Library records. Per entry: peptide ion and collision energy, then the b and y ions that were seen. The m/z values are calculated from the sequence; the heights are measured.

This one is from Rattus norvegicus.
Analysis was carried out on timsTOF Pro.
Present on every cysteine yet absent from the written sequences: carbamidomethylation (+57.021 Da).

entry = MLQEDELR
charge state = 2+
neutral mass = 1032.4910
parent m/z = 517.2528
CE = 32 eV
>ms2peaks
245.132|80 b2; 288.203|104 y2; 373.190|76 b3; 417.246|73 y3; 532.273|116 y4
617.260|54 b5; 661.315|390 y5; 789.374|999 y6; 902.458|180 y7

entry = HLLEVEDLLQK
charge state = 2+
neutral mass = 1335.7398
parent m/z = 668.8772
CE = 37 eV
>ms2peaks
251.150|241 b2; 493.277|461 b4; 592.345|230 b5; 721.388|538 b6; 745.409|417 y6
836.415|999 b7; 844.477|538 y7; 949.499|143 b8; 973.520|626 y8; 1062.583|274 b9
1086.604|977 y9; 1190.642|274 b10; 1199.688|428 y10

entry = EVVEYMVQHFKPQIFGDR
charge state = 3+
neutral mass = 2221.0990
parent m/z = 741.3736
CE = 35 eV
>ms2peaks
229.118|163 b2; 328.187|340 b3; 416.719|400 y7^2; 457.229|370 b4; 494.236|555 y4
554.301|414 y9^2; 620.293|363 b5; 622.830|999 y10^2; 686.860|496 y11^2; 735.378|466 y6
736.394|481 y12^2; 751.333|355 b6; 801.914|518 y13^2; 832.431|592 y7; 850.401|311 b7
883.446|674 y14^2; 938.477|770 b15^2; 947.967|348 y15^2; 997.501|644 y16^2; 1107.595|237 y9

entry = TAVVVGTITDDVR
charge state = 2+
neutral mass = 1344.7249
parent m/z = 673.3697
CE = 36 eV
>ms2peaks
272.160|416 b3; 274.187|630 y2; 371.229|937 b4; 389.214|442 y3; 470.297|416 b5
504.241|219 y4; 527.319|260 b6; 605.289|333 y5; 628.366|130 b7; 718.373|276 y6
819.421|661 y7; 876.442|999 y8; 957.525|286 b10; 975.511|401 y9; 1074.579|187 y10
1171.620|47 b12; 1173.647|219 y11

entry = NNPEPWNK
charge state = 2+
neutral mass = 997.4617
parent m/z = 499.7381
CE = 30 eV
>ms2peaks
229.093|167 b2; 261.156|38 y2; 447.235|154 y3; 455.188|99 b4; 544.288|550 y4
552.241|83 b5; 673.330|116 y5; 738.321|117 b6; 770.383|999 y6; 884.426|75 y7

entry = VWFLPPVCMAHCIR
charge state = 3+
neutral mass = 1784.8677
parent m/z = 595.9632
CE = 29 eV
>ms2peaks
286.155|817 b2; 433.223|644 b3; 448.234|644 y3; 474.204|999 y7^2; 620.791|838 y10^2
677.333|902 y11^2; 750.867|655 y12^2; 1046.469|322 y8; 1143.522|150 y9